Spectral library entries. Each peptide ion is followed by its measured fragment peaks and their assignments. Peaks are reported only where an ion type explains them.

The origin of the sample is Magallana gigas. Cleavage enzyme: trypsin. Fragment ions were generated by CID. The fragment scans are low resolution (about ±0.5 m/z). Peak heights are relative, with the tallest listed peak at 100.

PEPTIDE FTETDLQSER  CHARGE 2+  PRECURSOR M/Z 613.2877
249.25	7	b2
360.33	5	b3-H2O
391.37	14	y3
519.35	11	y4
539.97	5	y9^2
604.46	100	prec-H2O^2
632.42	10	y5
747.46	11	y6
835.44	5	b7
848.49	18	y7
849.52	5	y7 M+1
977.51	26	y8
978.54	5	y8 M+1
Assignment confidence: 99%